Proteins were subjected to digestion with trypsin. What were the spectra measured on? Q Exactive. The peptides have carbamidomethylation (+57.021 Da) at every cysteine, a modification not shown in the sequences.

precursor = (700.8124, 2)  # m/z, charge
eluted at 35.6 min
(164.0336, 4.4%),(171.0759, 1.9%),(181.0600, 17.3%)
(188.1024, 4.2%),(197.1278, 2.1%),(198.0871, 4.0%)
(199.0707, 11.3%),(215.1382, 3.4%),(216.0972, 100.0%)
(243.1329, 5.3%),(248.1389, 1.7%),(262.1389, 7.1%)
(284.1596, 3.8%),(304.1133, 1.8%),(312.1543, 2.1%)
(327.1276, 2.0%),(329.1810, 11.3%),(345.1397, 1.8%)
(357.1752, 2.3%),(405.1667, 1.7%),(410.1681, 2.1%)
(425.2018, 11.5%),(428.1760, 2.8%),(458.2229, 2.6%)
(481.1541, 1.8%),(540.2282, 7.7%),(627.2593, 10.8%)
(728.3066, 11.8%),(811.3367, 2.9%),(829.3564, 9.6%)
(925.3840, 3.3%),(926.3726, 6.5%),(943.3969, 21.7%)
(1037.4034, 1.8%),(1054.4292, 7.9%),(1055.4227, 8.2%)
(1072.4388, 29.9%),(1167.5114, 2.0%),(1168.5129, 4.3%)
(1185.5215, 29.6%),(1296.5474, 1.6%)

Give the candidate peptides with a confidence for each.
SQIENTTSDYDK
Est. probability: 0.99

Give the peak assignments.
ion	m/z
b2	216.10
y9	1072.44
y10	1185.52
y8	943.40
y6	728.31
y3	425.20
b2-NH3	199.07
b3	329.18
y5	627.26
y7	829.36
y9-H2O	1054.43
y4	540.23
y2	262.14
y8-NH3	926.37
internal IE	243.13
a2	188.10
b2-H2O	198.09
internal IE-CO	215.14
y8-H2O	925.38
y7-H2O	811.34
b4	458.22
internal IEN	357.18
b3-NH3	312.15
internal ENT-H2O	327.13
y10-H2O	1167.51
internal SDYD	481.15
internal TSD	304.11
internal ENT	345.14
y11-NH3	1296.55

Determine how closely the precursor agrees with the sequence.
Calc. m/z 700.8124, error -0.1 ppm.

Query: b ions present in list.
b2, b3 and b4.